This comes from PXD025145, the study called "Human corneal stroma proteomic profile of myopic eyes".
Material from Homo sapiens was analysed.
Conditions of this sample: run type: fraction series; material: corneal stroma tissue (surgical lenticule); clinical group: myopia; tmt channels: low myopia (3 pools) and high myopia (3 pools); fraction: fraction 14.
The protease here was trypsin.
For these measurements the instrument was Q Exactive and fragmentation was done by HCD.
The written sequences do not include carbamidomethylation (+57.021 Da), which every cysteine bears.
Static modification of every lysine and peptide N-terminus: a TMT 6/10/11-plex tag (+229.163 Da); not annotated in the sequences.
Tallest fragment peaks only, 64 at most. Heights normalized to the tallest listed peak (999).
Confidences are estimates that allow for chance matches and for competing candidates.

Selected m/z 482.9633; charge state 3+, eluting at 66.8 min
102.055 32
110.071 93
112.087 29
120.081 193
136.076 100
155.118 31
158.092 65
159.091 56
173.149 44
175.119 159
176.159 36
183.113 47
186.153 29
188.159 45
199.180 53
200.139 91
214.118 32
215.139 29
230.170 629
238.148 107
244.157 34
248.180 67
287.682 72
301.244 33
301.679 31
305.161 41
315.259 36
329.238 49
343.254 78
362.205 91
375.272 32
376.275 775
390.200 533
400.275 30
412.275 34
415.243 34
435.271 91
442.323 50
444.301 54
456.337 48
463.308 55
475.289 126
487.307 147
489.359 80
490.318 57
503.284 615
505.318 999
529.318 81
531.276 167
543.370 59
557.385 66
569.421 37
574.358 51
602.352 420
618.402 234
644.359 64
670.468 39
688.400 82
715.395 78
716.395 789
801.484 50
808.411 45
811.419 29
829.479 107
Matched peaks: [(376.28, "y1 +K"), (505.32, "y2 +E"), (618.40, "y3 +I"), (390.20, "b1 +C"), (503.28, "b2 +L"), (602.35, "b3 +V"), (716.40, "b4 +N"), (829.48, "b5 +L"), (487.31, "y2-H2O"), (244.16, "y2-H2O^2+"), (362.21, "a1"), (475.29, "a2"), (574.36, "a3"), (688.40, "a4"), (801.48, "a5"), (214.12, "int VN"), (102.06, "Imm-E"), (230.17, "intact tag")]
Possible peptides:
  CLVNLIEK 99%
Mods: only the fixed ones
Elemental formula: C59[13C]8H117N13[15N]2O17S
Monoisotopic mass: 1445.8682 Da
Precursor mass error: -0.1 ppm
Neutral mass: 1445.868 Da